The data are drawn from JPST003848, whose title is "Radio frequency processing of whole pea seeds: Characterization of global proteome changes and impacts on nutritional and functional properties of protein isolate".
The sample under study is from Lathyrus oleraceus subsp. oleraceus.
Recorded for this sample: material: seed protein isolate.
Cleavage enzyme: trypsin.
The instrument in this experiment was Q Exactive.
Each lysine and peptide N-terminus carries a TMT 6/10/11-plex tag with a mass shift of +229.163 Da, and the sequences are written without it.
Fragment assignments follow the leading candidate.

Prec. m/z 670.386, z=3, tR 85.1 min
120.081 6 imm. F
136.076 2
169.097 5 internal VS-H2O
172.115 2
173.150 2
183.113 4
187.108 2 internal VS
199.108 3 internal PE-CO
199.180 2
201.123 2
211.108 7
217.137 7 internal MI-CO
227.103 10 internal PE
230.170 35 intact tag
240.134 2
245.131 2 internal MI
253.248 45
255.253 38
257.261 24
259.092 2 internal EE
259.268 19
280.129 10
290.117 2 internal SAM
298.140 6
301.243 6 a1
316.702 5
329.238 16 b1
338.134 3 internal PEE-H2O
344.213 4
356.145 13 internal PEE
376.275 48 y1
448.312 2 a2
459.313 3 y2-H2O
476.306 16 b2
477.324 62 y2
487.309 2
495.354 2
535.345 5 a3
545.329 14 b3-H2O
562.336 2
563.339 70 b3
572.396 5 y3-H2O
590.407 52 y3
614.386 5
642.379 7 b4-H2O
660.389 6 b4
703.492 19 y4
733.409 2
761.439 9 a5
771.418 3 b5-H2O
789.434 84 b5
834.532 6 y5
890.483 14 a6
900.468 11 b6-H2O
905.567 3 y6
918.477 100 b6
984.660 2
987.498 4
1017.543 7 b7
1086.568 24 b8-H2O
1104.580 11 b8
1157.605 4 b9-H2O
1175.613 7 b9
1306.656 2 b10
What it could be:
1. VFSPEEVSAMILTK [99%]
Modified residues: only the fixed ones; Theoretical neutral mass: 2008.1320 Da; Bond coverage: 13 of 13; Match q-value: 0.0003; Protein: Luminal-binding protein 4 (KIW84_070671, A0A9D4ZUR5); Position in protein: 159-172; Protein's organism: Pisum sativum; Neutral mass: 2008.136 Da; Residues whose order the peaks leave open: none